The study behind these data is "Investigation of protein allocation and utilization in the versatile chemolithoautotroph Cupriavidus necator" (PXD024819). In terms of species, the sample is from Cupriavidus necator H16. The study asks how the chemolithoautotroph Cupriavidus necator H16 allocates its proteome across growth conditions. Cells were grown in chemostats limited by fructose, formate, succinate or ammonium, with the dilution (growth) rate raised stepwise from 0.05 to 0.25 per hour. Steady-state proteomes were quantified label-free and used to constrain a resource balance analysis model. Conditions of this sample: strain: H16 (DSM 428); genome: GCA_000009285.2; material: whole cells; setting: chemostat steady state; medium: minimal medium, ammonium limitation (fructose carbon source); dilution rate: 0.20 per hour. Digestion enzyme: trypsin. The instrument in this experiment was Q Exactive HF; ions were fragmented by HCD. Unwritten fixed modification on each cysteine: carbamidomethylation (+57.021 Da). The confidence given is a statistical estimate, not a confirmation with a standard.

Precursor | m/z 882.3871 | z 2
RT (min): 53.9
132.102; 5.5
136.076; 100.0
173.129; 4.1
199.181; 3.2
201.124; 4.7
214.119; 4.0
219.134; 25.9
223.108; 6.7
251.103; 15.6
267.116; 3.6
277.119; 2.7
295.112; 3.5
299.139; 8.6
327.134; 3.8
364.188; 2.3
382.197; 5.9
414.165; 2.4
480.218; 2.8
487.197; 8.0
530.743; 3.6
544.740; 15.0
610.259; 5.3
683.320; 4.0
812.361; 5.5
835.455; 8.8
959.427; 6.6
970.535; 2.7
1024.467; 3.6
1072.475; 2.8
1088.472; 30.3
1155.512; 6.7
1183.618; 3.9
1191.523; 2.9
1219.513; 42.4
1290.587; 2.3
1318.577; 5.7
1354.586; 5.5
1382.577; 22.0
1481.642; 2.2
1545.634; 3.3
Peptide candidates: {"M(ox)TTHPVEFEMYYSL": 0.99}
Modified residues: oxidation on M1
Theoretical neutral mass: 1762.7582 Da
Precursor error: +0.8 ppm
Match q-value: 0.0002
Protein match: Glutamine synthetase (glnA1, Q0K990)
Protein positions: 458-471
Species: Cupriavidus necator
Measured neutral mass: 1762.760 Da
Order not shown by the fragments: M1-H4, P5-V6
Peak labels: 136.076 -> immonium Y, 1219.513 -> b(10), 1088.472 -> b(9), 219.134 -> y(2), 1382.577 -> b(11), 251.103 -> int(YS), 544.740 -> b(9)++, 299.139 -> int(YY-CO), 487.197 -> b(4), 223.108 -> int(YS-CO), 1155.512 -> b(10)-CH4SO, 959.427 -> b(8), 382.197 -> y(3), 1318.577 -> b(11)-CH4SO, 1354.586 -> a(11), 812.361 -> b(7), 132.102 -> y(1), 610.259 -> b(10)++, 201.124 -> y(2)-H2O, 683.320 -> b(6), 327.134 -> int(YY), 267.116 -> int(MY-CO), 1024.467 -> b(9)-CH4SO, 295.112 -> int(MY), 1545.634 -> b(12), 1191.523 -> a(10), 480.218 -> b(8)++, 277.119 -> int(EF), 414.165 -> int(YYS), 364.188 -> y(3)-H2O, 1481.642 -> b(12)-CH4SO